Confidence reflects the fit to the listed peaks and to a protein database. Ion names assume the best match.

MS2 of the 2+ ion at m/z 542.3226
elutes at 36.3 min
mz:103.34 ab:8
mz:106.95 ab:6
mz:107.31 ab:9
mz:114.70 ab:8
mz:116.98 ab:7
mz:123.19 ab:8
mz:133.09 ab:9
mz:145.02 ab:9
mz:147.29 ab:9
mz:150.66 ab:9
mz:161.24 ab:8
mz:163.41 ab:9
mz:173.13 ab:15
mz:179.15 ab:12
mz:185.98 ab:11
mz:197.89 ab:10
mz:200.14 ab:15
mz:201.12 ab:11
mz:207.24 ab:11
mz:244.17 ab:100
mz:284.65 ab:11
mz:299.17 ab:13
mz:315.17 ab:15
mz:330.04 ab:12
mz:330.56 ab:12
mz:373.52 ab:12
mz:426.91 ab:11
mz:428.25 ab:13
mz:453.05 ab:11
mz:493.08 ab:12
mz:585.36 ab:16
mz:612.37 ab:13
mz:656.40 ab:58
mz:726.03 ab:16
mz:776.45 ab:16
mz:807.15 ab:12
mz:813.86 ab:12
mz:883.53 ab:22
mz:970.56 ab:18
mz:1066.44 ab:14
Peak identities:
244.17,y(2) +PK
585.36,y(5) +LID
656.40,y(6) +A
883.53,y(8) +NI
970.56,y(9) +S
201.12,b(2) +IS
315.17,b(3) +N
428.25,b(4) +I
612.37,b(6) +AL
173.13,a(2)
299.17,internal NIA
Assignment: ISNIALIDPK - very high, 99%
Molecular formula: C49H86N12O15 | Theoretical neutral mass: 1082.6336 Da | Error: -2.7 ppm | Backbone bonds with an ion: 7 of 9 | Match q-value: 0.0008 | Organism: Flavobacterium johnsoniae | Residues whose order the peaks leave open: I7-D8, P9-K10

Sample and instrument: Sampled organism(s): Flavobacterium johnsoniae UW101. Enzyme: trypsin. The mass spectrometer used for acquisition was Orbitrap Fusion Lumos.